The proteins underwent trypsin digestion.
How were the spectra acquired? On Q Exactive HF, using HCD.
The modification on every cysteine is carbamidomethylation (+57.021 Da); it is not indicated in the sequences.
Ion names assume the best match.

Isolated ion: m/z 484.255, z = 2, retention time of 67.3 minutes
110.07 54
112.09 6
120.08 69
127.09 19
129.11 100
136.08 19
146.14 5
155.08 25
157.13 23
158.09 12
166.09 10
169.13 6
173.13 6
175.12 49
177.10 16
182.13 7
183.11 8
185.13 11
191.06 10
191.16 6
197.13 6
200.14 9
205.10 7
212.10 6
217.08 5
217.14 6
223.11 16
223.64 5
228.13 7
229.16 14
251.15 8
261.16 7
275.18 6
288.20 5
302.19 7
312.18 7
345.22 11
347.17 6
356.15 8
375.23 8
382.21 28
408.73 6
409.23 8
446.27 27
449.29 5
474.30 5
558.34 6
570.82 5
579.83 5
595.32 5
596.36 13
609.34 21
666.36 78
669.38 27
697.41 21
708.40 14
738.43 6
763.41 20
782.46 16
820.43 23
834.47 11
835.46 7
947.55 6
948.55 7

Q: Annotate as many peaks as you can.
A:
y1 +R: 175.12
y2 +I: 288.20
y3 +G: 345.22
y4 +T: 446.27
y4(2+): 223.64
y5 +Y: 609.34
y6 +G: 666.36
y7 +P: 763.41
y7(2+): 382.21
y8 +G: 820.43
b2 +FG: 205.10
y1-17: 158.09
a2: 177.10
int(GPG): 212.10
imm. R-17: 112.09
imm. F: 120.08
imm. Y: 136.08

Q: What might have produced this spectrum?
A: FGPGYTGIR - 99%

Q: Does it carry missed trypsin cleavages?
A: Missed cleavages: none.

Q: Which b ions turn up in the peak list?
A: b2.

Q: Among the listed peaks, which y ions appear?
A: y1, y2, y3, y4, y5, y6, y7 and y8.

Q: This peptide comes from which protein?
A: Ubiquitin carboxyl-terminal hydrolase 5 (USP5, P45974), residues 321 to 329.